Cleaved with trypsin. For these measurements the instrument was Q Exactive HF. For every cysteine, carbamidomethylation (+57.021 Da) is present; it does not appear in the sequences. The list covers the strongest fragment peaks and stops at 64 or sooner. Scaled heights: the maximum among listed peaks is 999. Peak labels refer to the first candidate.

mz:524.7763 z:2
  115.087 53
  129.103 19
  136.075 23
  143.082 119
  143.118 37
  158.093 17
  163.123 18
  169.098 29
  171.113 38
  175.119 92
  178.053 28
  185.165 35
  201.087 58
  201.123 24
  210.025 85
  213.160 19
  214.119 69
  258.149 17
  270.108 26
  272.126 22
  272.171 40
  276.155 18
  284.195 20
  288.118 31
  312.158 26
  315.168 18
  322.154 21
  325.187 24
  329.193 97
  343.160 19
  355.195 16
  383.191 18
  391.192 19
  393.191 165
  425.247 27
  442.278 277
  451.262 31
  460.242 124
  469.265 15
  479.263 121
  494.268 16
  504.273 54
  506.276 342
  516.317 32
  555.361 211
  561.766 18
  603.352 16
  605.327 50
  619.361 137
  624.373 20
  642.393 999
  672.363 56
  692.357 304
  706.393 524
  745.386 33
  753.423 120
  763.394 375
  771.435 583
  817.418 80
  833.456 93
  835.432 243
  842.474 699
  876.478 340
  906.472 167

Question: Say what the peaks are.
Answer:
175.119 y1+ +R
322.154 y2+ +M(ox)
393.191 y3+ +A
506.276 y4+ +L
619.361 y5+ +L
706.393 y6+ +S
835.432 y7+ +E
906.472 y8+ +A
143.082 b2+ +AA
214.119 b3+ +A
343.160 b4+ +E
158.093 y1-NH3+
329.193 y3-CH4SO+
442.278 y4-CH4SO+
555.361 y5-CH4SO+
642.393 y6-CH4SO+
771.435 y7-CH4SO+
817.418 y7-H2O+
842.474 y8-CH4SO+
115.087 a2+
315.168 a4+
270.108 internal AES-H2O
272.126 internal AAE
288.118 internal AES

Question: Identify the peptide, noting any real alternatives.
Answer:
* AAAESLLAM(ox)R [firm]

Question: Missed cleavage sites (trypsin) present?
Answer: Count: 0.